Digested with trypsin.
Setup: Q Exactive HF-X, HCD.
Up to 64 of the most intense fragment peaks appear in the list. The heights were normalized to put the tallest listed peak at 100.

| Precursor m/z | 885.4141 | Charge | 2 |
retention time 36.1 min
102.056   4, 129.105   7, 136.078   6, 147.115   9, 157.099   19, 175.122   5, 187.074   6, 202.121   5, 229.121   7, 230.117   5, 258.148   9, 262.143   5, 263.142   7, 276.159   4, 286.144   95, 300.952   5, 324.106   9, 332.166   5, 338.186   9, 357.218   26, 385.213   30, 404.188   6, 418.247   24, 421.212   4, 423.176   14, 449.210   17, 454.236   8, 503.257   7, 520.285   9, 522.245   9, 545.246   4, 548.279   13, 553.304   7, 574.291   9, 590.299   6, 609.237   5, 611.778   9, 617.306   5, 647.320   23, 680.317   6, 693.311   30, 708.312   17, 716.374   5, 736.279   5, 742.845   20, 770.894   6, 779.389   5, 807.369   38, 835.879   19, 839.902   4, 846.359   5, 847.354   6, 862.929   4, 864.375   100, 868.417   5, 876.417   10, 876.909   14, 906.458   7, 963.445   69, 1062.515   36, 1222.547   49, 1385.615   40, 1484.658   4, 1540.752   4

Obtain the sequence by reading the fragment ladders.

Charge 2+ and m/z 885.4141 put the neutral mass of the precursor at 1768.814 Da.

y ions read from the C-terminal end; the starting point is water plus a proton (19.018):
y1 147.115: +128.097 = K
y2 262.143: +115.028 = D
y3 418.247: +156.104 = R
y5 590.299: +172.052 = a gap that could be D + G
y6 647.320: +57.021 = G
y8 864.375: +217.055 = a gap that could be C(+57.02) + G
y9 963.445: +99.070 = V
y10 1062.515: +99.070 = V
y11 1222.547: +160.032 = C(+57.02)
y12 1385.615: +163.068 = Y
Last y ion to MH+: 384.21 = a gap of unknown composition

Series: b; read from: N-terminus; start: a proton (1.007):
b ion 157.099: +156.092 = a gap that could be R, or G + V
b ion 286.144: +129.045 = E
b ion 385.213: +99.069 = V
b ion 548.279: +163.066 = Y
b ion 708.312: +160.033 = C(+57.02)
b ion 906.458: +198.146 = a gap consistent with V + V

So far the sequence reads [156.092]EVYC(+57.02)VV[217.055]G[172.052]RDK, with masses in place of the unread parts.

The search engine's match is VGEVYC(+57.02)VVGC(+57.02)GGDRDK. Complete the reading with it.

VG weighs 156.090, for the gap of 156.092.
GC(+57.02) weighs 217.052, for the gap of 217.055.
GD weighs 172.048, for the gap of 172.052.
Whole peptide: calculated 1768.787 Da, measured 1768.814.

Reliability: 99%
Assignments:
mz,ion
864.375,y8
286.144,b3
963.445,y9
1222.547,y11
1385.615,y12
1062.515,y10
693.311,y12++
385.213,b4
357.218,a4
418.247,y3
647.320,y6
742.845,y13++
157.099,b2
835.879,y15++
449.210,int. GEVY
708.312,b6
423.176,int. VYC(+57.02)
548.279,b5
520.285,a5
147.115,y1
611.778,y11++
258.148,a3
324.106,int. YC(+57.02)
522.245,int. VYC(+57.02)V
129.105,a2
229.121,int. EV
906.458,b8
263.142,int. VY
590.299,y5
187.074,int. GE
680.317,a6
136.078,Y immonium
847.354,y8-NH3
846.359,y8-H2O
262.143,y2
102.056,E immonium